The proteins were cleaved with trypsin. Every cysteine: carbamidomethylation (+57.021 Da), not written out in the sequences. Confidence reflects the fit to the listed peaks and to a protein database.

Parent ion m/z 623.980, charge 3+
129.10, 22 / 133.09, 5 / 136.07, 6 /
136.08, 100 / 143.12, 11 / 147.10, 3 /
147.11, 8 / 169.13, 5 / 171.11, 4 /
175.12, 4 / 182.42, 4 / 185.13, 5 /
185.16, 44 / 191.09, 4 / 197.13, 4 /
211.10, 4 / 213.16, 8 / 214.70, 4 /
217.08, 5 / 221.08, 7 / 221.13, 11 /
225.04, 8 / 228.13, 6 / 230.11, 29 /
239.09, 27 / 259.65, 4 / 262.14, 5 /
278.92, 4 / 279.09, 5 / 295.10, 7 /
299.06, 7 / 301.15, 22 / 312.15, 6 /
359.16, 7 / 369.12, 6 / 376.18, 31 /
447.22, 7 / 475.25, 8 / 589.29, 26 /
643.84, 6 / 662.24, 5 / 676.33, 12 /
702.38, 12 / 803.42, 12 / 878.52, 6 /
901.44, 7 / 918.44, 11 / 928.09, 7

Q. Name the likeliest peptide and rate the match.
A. TQALFDIYDTLNVNDK
Conf.: 0.99
Other contenders: none

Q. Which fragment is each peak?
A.
- 147.11: y1
- 262.14: y2
- 376.18: y3
- 475.25: y4
- 589.29: y5
- 702.38: y6
- 803.42: y7
- 918.44: y8
- 230.11: b2
- 301.15: b3
- 676.33: b6
- 129.10: y1-H2O
- 359.16: y3-NH3
- 185.13: internal-AL
- 217.08: internal-DT
- 228.13: internal-LN
- 447.22: internal-ALFD
- 136.08: imm. Y

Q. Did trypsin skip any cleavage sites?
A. No, none.